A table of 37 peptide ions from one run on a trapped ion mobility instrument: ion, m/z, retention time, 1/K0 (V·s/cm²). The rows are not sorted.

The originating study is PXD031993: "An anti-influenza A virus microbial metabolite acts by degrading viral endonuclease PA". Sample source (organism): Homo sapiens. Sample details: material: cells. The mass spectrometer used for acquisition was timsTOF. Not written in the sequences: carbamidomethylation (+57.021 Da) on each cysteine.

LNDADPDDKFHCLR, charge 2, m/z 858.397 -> 1/K0 1.083, RT 20.3 min
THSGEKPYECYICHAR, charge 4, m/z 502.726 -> 1/K0 0.825, RT 14.7 min
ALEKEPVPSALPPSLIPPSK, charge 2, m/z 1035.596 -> 1/K0 1.241, RT 54.6 min
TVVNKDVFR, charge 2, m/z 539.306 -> 1/K0 0.894, RT 17.4 min
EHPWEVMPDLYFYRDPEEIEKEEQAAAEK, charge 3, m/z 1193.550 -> 1/K0 1.197, RT 68.4 min
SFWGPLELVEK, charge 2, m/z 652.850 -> 1/K0 0.941, RT 78.6 min
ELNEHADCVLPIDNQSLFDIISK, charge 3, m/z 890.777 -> 1/K0 1.023, RT 80.3 min
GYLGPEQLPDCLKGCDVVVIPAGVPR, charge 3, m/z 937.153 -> 1/K0 1.027, RT 70.8 min
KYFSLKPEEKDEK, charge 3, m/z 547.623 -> 1/K0 0.864, RT 12.2 min
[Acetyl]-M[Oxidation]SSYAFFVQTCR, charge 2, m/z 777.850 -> 1/K0 1.034, RT 36.6 min
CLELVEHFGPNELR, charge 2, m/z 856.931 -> 1/K0 1.128, RT 53.6 min
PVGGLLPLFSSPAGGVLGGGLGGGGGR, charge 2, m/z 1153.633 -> 1/K0 1.259, RT 85.8 min
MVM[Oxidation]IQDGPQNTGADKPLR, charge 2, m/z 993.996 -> 1/K0 1.171, RT 24.6 min
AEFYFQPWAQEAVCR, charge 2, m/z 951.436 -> 1/K0 1.147, RT 70.1 min
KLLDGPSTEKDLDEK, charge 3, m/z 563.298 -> 1/K0 0.852, RT 18.1 min
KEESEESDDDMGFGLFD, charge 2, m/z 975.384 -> 1/K0 1.144, RT 66.3 min
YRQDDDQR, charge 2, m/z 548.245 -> 1/K0 0.850, RT 2.3 min
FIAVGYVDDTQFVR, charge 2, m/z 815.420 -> 1/K0 1.092, RT 62.7 min
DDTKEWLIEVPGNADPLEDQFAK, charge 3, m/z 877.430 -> 1/K0 0.982, RT 76.2 min
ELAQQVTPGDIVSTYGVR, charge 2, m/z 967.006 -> 1/K0 1.156, RT 57.4 min
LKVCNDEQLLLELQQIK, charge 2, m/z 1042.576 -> 1/K0 1.219, RT 67.2 min
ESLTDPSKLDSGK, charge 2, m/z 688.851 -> 1/K0 0.998, RT 18.6 min
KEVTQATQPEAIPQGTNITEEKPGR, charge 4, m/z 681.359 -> 1/K0 0.975, RT 25.1 min
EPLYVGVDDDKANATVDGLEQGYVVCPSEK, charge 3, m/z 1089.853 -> 1/K0 1.092, RT 58.2 min
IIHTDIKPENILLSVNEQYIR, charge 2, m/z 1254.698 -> 1/K0 1.345, RT 64.9 min
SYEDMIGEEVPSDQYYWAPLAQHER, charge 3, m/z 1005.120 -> 1/K0 1.012, RT 69.0 min
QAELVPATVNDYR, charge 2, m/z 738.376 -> 1/K0 1.029, RT 38.9 min
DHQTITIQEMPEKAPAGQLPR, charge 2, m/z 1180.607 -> 1/K0 1.288, RT 38.1 min
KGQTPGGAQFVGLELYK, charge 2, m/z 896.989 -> 1/K0 1.126, RT 49.0 min
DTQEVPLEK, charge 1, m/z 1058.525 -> 1/K0 1.184, RT 18.8 min
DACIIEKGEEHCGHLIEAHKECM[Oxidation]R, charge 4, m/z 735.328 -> 1/K0 0.980, RT 16.9 min
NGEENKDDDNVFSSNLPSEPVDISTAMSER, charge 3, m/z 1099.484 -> 1/K0 1.053, RT 61.6 min
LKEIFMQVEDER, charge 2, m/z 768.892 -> 1/K0 1.057, RT 40.8 min
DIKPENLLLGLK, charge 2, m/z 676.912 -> 1/K0 1.034, RT 64.9 min
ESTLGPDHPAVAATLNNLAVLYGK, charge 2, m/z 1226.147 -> 1/K0 1.319, RT 71.3 min
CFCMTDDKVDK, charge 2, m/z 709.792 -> 1/K0 1.020, RT 18.3 min
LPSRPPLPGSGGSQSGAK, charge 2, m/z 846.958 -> 1/K0 1.073, RT 21.8 min